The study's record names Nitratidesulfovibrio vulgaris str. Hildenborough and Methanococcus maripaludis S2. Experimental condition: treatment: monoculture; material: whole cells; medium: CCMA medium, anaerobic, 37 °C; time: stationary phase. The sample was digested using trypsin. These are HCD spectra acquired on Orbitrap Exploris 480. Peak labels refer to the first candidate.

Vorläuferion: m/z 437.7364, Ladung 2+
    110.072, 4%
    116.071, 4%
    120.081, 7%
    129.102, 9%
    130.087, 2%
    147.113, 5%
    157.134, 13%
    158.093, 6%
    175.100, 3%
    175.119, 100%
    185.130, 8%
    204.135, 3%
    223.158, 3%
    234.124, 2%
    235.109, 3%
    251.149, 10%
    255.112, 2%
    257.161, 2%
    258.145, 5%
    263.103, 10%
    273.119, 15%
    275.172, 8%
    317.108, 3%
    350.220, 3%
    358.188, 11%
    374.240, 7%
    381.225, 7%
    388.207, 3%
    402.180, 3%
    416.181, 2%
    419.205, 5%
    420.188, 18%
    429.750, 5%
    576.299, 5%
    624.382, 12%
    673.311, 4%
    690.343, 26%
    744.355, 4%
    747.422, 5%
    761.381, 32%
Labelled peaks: [(147.113, "y1"), (275.172, "y2"), (374.240, "y3"), (576.299, "y5"), (690.343, "y6"), (761.381, "y7"), (185.130, "b2"), (129.102, "y1-H2O"), (130.087, "y1-NH3"), (257.161, "y2-H2O"), (258.145, "y2-NH3"), (673.311, "y6-NH3"), (744.355, "y7-NH3"), (157.134, "a2"), (255.112, "internal ANS-H2O"), (273.119, "internal ANS"), (317.108, "internal NSD"), (416.181, "internal NSDV")]
ID: IANSDVQK, probability 0.99
Mods: none | Error: +3.0 ppm | Matched intensity: 40% | Bond coverage: 6 of 7 | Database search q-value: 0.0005 | Protein match: Protein translocase subunit SecE (secE, A0A7J9NPC5) | Taxon: Methanococcus maripaludis | Measured neutral mass: 873.458 Da | Residues whose order the peaks leave open: S4-D5